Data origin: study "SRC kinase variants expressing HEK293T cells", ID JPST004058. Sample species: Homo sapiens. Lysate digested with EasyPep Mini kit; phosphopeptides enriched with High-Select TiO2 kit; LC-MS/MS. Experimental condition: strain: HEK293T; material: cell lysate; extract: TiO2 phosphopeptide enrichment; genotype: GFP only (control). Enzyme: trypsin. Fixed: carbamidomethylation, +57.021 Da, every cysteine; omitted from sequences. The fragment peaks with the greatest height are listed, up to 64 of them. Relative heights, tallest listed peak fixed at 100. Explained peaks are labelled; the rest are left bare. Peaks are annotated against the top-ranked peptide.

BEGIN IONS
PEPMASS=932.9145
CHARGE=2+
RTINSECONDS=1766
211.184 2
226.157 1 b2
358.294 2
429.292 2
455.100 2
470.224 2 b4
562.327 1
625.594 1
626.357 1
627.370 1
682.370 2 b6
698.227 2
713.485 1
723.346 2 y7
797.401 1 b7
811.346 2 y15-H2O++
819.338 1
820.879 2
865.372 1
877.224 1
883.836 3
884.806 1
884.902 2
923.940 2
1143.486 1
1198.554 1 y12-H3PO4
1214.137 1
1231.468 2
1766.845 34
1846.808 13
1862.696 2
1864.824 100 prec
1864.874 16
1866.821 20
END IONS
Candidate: KPEDVLDDDDAGS[Phospho]APLK 90%
Error: +0.3 ppm | Explained intensity: 49% | Bond coverage: 5 of 16 | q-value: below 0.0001 | Source protein: Basigin (BSG, P35613) | Position in protein: 350-366 | Taxon: Homo sapiens | Order not shown by the fragments: K1-P2, E3-D4, V5-L6, A11-K17